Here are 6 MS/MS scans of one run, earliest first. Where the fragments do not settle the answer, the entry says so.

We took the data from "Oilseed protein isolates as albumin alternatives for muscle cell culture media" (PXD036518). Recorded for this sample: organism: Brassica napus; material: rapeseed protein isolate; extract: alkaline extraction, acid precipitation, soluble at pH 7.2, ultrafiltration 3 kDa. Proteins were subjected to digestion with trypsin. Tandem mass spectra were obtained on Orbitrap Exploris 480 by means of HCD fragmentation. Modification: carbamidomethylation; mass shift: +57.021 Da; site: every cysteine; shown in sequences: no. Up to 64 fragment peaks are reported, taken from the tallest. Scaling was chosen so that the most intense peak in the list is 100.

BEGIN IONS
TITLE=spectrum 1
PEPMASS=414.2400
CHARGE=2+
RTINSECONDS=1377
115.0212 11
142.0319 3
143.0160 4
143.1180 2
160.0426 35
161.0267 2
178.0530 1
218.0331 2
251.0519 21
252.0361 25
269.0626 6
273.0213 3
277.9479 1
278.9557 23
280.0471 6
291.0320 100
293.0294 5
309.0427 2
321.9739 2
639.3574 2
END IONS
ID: unassigned
Precursor neutral mass: 826.465 Da

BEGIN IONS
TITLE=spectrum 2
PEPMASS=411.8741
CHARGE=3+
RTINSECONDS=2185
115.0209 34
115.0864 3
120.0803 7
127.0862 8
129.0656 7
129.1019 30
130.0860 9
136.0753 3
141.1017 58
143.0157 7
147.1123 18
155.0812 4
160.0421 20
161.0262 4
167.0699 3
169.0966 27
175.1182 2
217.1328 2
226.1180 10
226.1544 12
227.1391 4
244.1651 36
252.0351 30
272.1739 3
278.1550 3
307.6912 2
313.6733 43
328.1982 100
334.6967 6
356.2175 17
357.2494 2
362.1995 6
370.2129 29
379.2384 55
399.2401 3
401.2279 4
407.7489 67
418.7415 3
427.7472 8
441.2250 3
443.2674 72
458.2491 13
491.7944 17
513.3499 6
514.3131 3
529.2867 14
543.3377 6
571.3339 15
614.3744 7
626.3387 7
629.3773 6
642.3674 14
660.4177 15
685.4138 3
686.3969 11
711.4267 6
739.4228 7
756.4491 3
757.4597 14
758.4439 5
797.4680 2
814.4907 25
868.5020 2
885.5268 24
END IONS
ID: unidentified
Precursor neutral mass: 1232.600 Da

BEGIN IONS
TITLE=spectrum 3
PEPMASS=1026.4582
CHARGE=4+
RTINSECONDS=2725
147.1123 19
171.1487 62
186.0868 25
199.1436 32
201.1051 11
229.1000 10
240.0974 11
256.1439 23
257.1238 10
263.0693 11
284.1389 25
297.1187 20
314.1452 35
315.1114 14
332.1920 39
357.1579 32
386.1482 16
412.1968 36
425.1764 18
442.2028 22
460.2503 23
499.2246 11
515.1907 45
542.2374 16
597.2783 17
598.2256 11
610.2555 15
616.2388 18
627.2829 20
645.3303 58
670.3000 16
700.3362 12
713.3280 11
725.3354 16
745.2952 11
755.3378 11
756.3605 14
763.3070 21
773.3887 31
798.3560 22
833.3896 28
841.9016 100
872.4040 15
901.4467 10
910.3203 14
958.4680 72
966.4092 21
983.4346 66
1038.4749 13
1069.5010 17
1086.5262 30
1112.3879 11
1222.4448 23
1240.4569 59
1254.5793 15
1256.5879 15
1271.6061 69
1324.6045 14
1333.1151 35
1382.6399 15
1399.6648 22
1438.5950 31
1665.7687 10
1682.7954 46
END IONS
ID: VVPGCAETFM[+15.9949]DSQPMQGQQQGQPWQGQQGQQGQQGQK - 90%
PTMs: oxidation on M10; Chemical formula: C169H260N54O60S3; Bonds covered: 14 of 36; Protein match: 11S globulin (DARMORV10_A01P09420.1, A0A816XM00); Precursor neutral mass: 4101.804 Da
Explained peaks:
y15^2	841.90
y9	958.47
y12	1271.61
a2	171.15
y6	645.33
y15	1682.80
internal-PGCAE	515.19
y3	332.19
internal-QPW	412.20
internal-QGQ	314.15
y24^2	1333.12
internal-QPM	357.16
b2	199.14
y7	773.39
b13	1438.60
y10	1086.53
y15-17^2	833.39
internal-QG	186.09
internal-PW	284.14
y4	460.25
internal-PW-28	256.14
y13	1399.66
internal-QGQQ	442.20
y1	147.11
internal-PGCAET	616.24
internal-PWQGQ	597.28
y10-17	1069.50
internal-PGCA	386.15
internal-PMQGQQ	670.30
internal-PMQGQ	542.24
internal-PWQGQQ	725.34
y13-17	1382.64
y12-17	1254.58
y24-17^2	1324.60
internal-PGC	315.11
y7-17	756.36
y13^2	700.34
internal-M[+15.9949]D	263.07
internal-PM-28	201.11
b7	713.33
y8	901.45
internal-PM	229.10
internal-QQ	257.12
y15-17	1665.77

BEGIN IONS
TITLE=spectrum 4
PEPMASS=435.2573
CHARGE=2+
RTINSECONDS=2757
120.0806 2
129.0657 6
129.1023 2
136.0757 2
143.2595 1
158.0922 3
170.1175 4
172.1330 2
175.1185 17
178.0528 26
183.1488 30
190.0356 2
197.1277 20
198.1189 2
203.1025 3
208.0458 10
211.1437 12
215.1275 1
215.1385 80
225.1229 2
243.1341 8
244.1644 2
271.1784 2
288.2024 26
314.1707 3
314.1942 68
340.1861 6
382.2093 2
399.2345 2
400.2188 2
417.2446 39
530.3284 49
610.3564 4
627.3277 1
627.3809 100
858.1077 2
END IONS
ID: EIPIELR - 85%; alternatively other - 15%
PTMs: none; Chemical formula: C39H68N10O12; Bonds covered: 5 of 6; Precursor neutral mass: 868.500 Da
Explained peaks:
y5	627.38
a2	215.14
y5^2	314.19
y4	530.33
y3	417.24
internal-IP-28	183.15
y2	288.20
y1	175.12
internal-IP	211.14
b2	243.13
b3	340.19
y5-17	610.36
y1-17	158.09
b2-18	225.12
y2-17	271.18
y3-18	399.23
y3-17	400.22

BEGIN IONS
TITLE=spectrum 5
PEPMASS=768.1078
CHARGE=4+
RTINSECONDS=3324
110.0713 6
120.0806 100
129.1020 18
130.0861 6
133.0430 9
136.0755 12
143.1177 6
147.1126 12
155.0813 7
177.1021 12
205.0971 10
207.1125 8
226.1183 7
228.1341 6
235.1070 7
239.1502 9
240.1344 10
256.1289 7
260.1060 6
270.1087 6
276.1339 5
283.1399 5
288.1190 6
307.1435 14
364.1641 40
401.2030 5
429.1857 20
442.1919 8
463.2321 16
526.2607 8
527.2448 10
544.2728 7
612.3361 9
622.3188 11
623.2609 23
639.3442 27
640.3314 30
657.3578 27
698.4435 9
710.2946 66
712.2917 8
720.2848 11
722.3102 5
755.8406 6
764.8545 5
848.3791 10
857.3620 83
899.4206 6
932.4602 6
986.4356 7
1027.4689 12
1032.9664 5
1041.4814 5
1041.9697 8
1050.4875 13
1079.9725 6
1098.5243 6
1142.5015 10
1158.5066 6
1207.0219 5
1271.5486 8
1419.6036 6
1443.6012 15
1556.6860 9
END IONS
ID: QKGTEIPGTGEYDKFFEDGIFSCVGCK - 99%
PTMs: only the fixed ones; Chemical formula: C135H201N33O45S2; Bonds covered: 15 of 26; Precursor neutral mass: 3068.402 Da
Explained peaks:
b2-18^2	120.08
y7	857.36
y6	710.29
y3	364.16
b6-17	640.33
b6	657.36
b6-18	639.34
y5	623.26
y7^2	429.19
y1-18	129.10
y4	463.23
y2	307.14
b19^2	1050.49
y1	147.11
y9	1027.47
imm(Y)	136.08
b5-17	527.24
b2-17	240.13
y10	1142.50
b2-18	239.15
imm(C(cam))	133.04
b5-18	526.26
b19-17^2	1041.97
internal-PGTGE	442.19
y11	1271.55
internal-FS-28	207.11
internal-PGT	256.13
internal-FS	235.11
internal-PG	155.08
b5	544.27
y16^2	986.44
y1-17	130.09
internal-GTE-18	270.11
internal-CV	260.11
internal-GTE	288.12
y20^2	1158.51
y21^2	1207.02
internal-GTEI	401.20
b19-18^2	1041.48

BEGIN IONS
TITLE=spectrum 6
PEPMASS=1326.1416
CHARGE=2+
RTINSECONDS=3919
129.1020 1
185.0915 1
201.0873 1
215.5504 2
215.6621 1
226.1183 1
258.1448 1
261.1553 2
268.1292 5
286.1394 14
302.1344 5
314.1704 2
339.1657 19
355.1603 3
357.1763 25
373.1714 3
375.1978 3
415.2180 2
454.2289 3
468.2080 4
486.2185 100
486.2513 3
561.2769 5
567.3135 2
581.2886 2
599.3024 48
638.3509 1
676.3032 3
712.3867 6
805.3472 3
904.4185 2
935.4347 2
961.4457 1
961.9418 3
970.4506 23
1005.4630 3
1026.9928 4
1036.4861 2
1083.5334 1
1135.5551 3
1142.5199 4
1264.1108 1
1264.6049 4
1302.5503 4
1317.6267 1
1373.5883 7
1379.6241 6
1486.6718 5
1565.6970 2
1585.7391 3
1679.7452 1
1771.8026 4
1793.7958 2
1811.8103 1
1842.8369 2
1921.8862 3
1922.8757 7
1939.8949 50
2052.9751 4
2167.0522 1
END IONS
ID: [+42.0106]-AATAELIPAGEVIACHTVEDWNNK - 99%
PTMs: acetylation on the N-terminus; Chemical formula: C115H179N31O39S; Bonds covered: 20 of 23; Protein match: BnaA09g16230D protein (BnaA09g16230D, A0A078H2Z2); Precursor neutral mass: 2650.269 Da
Explained peaks:
b5	486.22
y17	1939.89
b6	599.30
b4	357.18
y17^2	970.45
b4-18	339.17
b3	286.14
y17-17	1922.88
y11	1373.59
b7	712.39
y4	561.28
b3-18	268.13
y12	1486.67
internal-TAE	302.13
y10	1302.55
b5-18	468.21
y9	1142.52
y18^2	1026.99
y15	1771.80
y18	2052.98
y8	1005.46
y17-18	1921.89
y6	805.35
y3	375.20
y13	1585.74
y5	676.30
internal-ATAE	373.17
y17-17^2	961.94
internal-PAGE	355.16
internal-PAGEV	454.23
internal-AEL	314.17
internal-PAGEVI	567.31
y7	904.42
internal-TAEL	415.22
y2	261.16
b6-18	581.29
y16	1842.84
prec-17^2	1317.63
y19^2	1083.53
y1-18	129.10
internal-PAG	226.12
y17-18^2	961.45
internal-AE	201.09
b2	185.09
a3	258.14